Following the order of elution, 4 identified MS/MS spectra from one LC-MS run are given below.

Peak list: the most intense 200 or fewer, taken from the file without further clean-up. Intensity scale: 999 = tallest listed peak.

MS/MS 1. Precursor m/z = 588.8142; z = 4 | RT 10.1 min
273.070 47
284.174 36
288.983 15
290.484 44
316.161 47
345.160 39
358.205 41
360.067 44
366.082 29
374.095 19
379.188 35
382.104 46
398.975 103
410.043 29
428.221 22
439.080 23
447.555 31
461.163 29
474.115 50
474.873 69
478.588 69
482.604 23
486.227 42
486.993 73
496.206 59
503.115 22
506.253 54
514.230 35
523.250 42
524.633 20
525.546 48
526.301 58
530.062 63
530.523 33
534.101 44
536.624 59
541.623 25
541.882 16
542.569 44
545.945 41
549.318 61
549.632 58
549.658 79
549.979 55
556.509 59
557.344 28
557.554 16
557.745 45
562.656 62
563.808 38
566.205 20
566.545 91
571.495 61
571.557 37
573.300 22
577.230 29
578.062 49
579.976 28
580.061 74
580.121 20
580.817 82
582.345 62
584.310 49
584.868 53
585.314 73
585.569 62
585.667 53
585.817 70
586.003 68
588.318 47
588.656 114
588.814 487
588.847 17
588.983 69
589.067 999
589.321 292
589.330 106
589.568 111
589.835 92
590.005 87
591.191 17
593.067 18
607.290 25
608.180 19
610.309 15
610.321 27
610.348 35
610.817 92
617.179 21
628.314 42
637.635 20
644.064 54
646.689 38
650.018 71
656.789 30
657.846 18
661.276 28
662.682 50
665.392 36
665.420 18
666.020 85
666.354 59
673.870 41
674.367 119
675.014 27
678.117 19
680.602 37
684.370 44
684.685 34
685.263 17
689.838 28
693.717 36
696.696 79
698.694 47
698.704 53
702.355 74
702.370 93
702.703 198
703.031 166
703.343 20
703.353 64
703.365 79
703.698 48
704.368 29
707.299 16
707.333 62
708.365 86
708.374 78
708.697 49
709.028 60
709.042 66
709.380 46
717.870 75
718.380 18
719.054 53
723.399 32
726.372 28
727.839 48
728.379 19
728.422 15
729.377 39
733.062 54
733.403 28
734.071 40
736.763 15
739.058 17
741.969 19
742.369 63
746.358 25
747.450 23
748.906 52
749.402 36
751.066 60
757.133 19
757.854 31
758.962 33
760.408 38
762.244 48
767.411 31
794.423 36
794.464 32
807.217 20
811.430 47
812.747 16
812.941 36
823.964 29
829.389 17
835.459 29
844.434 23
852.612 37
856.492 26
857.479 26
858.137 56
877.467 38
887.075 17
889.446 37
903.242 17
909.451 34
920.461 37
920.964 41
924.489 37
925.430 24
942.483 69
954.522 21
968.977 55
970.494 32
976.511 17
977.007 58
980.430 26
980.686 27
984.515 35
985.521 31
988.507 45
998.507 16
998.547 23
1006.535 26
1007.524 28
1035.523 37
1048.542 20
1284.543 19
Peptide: TKQSFDLSVKAQYKKNSDKH
Probability correct: 0.90
Also possible: none
Labelled peaks: y2 at 284.174 | y4 at 486.227 | y6 at 728.379 | y11(2+) at 673.870 | y12(2+) at 723.399 | y12(3+) at 482.604 | y16(2+) at 954.522 | y18(3+) at 708.365 | y19(3+) at 751.066 | b3 at 358.205 | b6 at 707.333 | b9 at 1006.535 | b13(2+) at 748.906 | b14(2+) at 812.941 | b19(3+) at 733.062 | b4-NH3 at 428.221 | b6-H2O(2+) at 345.160 | b8-H2O at 889.446 | b9-H2O at 988.507 | prec-H2O(4+) at 584.310 | prec(4+) at 588.814 | prec(4+) M+1 at 589.067 | prec(4+) M+2 at 589.321 | prec(4+) M+3 at 589.568 | y18(3+) M+1 at 708.697 | y18(3+) M+2 at 709.028 | b13(2+) M+1 at 749.402

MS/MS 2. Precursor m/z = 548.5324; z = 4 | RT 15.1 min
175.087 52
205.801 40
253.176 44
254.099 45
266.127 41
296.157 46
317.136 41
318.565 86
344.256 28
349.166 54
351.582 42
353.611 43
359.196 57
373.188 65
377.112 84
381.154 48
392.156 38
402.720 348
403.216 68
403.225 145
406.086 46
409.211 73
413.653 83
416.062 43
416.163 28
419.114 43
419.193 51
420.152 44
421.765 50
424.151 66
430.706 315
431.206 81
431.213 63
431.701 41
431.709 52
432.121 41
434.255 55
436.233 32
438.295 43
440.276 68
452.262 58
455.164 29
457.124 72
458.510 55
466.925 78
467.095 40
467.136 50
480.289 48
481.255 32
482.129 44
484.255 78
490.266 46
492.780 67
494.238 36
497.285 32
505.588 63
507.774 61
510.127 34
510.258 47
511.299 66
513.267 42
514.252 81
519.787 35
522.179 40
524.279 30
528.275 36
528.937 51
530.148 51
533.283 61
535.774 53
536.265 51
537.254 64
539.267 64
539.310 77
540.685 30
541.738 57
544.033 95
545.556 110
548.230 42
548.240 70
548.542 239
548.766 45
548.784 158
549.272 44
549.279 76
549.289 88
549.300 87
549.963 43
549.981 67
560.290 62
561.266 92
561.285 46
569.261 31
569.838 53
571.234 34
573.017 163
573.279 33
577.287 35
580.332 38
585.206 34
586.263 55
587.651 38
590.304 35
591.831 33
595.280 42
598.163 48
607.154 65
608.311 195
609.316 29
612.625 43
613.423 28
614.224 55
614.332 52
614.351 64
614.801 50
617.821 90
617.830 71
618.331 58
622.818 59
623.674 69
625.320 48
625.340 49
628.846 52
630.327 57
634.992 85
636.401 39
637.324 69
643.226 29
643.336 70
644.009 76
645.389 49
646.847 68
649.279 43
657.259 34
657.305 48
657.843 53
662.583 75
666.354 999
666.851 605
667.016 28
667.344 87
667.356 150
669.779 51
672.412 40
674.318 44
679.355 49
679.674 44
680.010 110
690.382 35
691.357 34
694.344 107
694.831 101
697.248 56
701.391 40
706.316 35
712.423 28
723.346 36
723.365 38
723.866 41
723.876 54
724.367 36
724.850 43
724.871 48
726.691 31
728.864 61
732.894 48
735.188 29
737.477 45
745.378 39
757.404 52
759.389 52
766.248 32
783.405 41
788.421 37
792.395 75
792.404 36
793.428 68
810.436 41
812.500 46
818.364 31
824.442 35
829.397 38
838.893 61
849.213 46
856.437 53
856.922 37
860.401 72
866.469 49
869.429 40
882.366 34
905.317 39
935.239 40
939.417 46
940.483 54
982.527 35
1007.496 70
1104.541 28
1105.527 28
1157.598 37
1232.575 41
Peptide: HQTIQHDPLTTDLRSSADR
Probability correct: 0.90
Also possible: none
Labelled peaks: y6 at 691.357 | y7(2+) at 402.720 | y10(2+) at 561.285 | y11(2+) at 617.821 | y12(2+) at 666.354 | y13(2+) at 723.876 | y14(2+) at 792.395 | y15(2+) at 856.437 | b2 at 266.127 | b5 at 608.311 | b6 at 745.378 | b6(2+) at 373.188 | b7 at 860.401 | b7(2+) at 430.706 | b9(2+) at 535.774 | b12(2+) at 694.344 | y6-NH3 at 674.318 | y10-NH3 at 1104.541 | y12-NH3(2+) at 657.843 | y14-H2O(2+) at 783.405 | b3-H2O at 349.166 | b3-H2O(2+) at 175.087 | b5-H2O at 590.304 | b10-H2O(2+) at 577.287 | prec-H2O(4+) at 544.033 | internal QHD at 381.154 | internal LTTD at 431.213 | internal IQHD at 494.238 | y7(2+) M+1 at 403.225 | b7(2+) M+1 at 431.206 | b7(2+) M+2 at 431.709 | b5 M+1 at 609.316 | y12(2+) M+1 at 666.851 | y12(2+) M+2 at 667.356

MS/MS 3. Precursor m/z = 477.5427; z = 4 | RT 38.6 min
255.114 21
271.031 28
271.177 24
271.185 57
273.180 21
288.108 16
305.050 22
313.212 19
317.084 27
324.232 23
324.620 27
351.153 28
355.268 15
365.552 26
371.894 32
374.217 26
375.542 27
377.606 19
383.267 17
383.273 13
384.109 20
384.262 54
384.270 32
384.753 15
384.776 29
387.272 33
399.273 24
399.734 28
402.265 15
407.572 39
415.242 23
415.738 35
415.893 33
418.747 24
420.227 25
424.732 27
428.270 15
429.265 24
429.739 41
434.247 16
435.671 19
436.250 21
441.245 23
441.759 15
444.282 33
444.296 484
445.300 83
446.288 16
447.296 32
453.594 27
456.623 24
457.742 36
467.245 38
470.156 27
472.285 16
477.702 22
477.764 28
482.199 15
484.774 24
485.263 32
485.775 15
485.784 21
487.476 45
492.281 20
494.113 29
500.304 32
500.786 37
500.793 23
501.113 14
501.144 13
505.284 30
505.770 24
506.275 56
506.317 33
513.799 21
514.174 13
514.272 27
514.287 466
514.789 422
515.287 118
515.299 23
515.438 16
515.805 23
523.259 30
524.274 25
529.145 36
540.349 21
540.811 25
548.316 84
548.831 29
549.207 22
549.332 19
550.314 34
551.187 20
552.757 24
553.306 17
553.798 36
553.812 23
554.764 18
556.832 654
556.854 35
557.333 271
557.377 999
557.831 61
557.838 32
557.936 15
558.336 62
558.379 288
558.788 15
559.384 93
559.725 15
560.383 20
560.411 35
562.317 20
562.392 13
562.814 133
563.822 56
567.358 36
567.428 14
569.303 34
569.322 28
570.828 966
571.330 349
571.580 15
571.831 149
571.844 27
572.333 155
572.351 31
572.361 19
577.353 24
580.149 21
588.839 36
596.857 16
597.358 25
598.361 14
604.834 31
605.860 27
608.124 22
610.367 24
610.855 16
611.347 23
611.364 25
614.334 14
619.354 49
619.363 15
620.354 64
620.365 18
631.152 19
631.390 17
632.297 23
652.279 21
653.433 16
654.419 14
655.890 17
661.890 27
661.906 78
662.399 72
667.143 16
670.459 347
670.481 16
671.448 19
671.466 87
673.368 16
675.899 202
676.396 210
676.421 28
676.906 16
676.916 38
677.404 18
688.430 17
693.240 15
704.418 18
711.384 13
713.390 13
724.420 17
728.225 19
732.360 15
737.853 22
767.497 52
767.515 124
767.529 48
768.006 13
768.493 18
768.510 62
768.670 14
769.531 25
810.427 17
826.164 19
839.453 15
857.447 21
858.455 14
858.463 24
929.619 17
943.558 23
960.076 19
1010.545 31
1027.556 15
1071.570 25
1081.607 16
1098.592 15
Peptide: RRSKAEELGLPILGVLR
Probability correct: 0.90
Also possible: none
Labelled peaks: y3 at 387.272 | y4 at 444.296 | y5 at 557.377 | y6 at 670.459 | y7 at 767.515 | y7(2+) at 384.262 | b2 at 313.212 | b9 at 1027.556 | b9(2+) at 514.287 | b10(2+) at 570.828 | b11(2+) at 619.354 | b12(2+) at 675.899 | y2-NH3 at 271.177 | y5-NH3 at 540.349 | y6-NH3 at 653.433 | b6-NH3 at 711.384 | b7-H2O at 839.453 | b7-H2O(2+) at 420.227 | b9-NH3 at 1010.545 | b9-H2O(2+) at 505.284 | b9-NH3(2+) at 505.770 | b10-NH3(2+) at 562.317 | internal ILGV at 383.267 | y4 M+1 at 445.300 | b9(2+) M+1 at 514.789 | b9(2+) M+2 at 515.287 | b10(2+) M+1 at 571.330 | b10(2+) M+2 at 571.831 | b10(2+) M+3 at 572.333 | y6 M+1 at 671.466 | b12(2+) M+1 at 676.396

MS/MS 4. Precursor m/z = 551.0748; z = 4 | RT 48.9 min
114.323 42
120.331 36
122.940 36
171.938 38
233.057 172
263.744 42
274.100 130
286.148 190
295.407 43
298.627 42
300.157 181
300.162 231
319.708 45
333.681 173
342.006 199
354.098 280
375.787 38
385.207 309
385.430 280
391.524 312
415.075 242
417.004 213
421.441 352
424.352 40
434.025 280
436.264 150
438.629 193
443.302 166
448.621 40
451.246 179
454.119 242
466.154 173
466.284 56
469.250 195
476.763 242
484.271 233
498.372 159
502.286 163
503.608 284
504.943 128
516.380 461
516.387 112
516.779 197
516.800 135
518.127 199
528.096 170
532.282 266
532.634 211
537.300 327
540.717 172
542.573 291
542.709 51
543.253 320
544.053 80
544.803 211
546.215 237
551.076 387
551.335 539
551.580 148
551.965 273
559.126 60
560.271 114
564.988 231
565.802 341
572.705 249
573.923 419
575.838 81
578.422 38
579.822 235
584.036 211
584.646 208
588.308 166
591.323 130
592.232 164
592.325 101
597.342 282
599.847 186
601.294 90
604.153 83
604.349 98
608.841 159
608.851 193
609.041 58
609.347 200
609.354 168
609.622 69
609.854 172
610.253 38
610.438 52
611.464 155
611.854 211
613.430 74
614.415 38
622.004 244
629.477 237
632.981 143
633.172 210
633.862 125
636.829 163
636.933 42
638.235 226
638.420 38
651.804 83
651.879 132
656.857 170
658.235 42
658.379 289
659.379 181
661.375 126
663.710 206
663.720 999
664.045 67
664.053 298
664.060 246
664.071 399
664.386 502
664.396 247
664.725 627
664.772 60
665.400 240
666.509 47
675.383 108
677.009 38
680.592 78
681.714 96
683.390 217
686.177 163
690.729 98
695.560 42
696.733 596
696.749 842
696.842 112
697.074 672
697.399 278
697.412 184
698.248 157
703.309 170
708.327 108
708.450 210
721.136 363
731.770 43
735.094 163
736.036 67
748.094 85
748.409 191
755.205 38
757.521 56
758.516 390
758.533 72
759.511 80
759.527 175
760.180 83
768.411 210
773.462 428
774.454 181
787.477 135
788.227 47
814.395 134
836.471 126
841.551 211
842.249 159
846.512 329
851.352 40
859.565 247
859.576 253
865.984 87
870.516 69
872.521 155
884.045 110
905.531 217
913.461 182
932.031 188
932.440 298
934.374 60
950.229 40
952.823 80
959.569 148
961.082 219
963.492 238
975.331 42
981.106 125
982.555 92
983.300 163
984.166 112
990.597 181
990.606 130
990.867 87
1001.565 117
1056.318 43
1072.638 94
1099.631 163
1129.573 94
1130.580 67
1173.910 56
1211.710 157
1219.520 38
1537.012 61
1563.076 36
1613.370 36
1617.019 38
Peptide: IVADLFKVVPEMTEILKKK
Probability correct: 0.90
Also possible: none
Labelled peaks: y4 at 516.380 | y5 at 629.477 | y6 at 758.516 | y7 at 859.565 | y8 at 990.597 | y10(2+) at 608.851 | y11(2+) at 658.379 | y16(2+) at 959.569 | y17(3+) at 663.720 | y18(3+) at 696.749 | b7 at 787.477 | b11 at 1211.710 | y7-H2O at 841.551 | y10-H2O(2+) at 599.847 | b11-H2O(2+) at 597.342 | internal ADL at 300.157 | y10(2+) M+1 at 609.347 | y10(2+) M+1 at 609.354 | y10(2+) M+2 at 609.854 | y17(3+) M+1 at 664.053 | y17(3+) M+1 at 664.060 | y17(3+) M+2 at 664.386 | y17(3+) M+2 at 664.396 | y17(3+) M+3 at 664.725

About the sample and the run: The sample originates from Mus musculus. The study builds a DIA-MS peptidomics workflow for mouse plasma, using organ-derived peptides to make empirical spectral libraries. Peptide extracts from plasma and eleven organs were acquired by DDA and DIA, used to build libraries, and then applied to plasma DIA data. Sample details: material: liver; extract: endogenous peptide extract. Sample preparation did not include digestion with a protease. The experiment used timsTOF HT as its mass spectrometer.